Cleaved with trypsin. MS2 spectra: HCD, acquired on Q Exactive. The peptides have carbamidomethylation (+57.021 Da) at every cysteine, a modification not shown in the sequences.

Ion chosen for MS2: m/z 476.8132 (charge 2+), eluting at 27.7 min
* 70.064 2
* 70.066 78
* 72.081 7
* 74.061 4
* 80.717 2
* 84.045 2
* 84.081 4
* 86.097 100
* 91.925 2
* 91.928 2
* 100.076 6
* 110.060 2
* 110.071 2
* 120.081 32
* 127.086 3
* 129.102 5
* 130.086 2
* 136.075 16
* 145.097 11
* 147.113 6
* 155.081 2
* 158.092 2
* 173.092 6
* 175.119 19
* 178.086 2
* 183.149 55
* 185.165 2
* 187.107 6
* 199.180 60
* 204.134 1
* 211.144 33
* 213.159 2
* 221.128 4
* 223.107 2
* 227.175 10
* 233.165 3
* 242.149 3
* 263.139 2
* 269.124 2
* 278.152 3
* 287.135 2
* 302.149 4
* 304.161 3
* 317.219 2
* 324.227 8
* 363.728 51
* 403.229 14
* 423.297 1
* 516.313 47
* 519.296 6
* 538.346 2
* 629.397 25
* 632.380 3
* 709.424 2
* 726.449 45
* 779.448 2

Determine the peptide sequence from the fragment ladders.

The neutral mass is 951.612 Da for the 2+ precursor at m/z 476.8132.

y series (read from the C-terminus; start 19.018, water plus a proton):
y1 175.119: +156.101 = R
y2 304.161: +129.042 = E
y3 403.229: +99.068 = V
y4 516.313: +113.084 = L/I
y5 629.397: +113.084 = L/I
y6 726.449: +97.052 = P
How far from the last y ion to MH+? 226.17 = perhaps L/I + L/I

b series | from N-terminus | start H+ (1.007):
b2 227.175: +226.168 = perhaps L/I + L/I
b3 324.227: +97.052 = P

Sequence with mass gaps: <226.168>PLLVER. L stands for leucine or isoleucine, which have the same mass.

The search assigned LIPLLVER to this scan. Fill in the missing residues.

- LI: calculated 226.168, observed 226.168
Its calculated mass is 951.612 Da, and the precursor gives 951.612.

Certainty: 0.99
Identified fragments: 175.119 = y1+, 304.161 = y2+, 403.229 = y3+, 516.313 = y4+, 629.397 = y5+, 726.449 = y6+, 363.728 = y6++, 227.175 = b2+, 324.227 = b3+, 158.092 = y1-NH3+, 287.135 = y2-NH3+, 709.424 = y6-NH3+, 199.180 = a2+, 183.149 = int(IP-CO), 185.165 = int(LV-CO), 211.144 = int(IP), 213.159 = int(LV), 423.297 = int(PLLV), 70.066 = imm. P, 72.081 = imm. V, 84.045 = imm. E-H2O, 86.097 = imm. L/I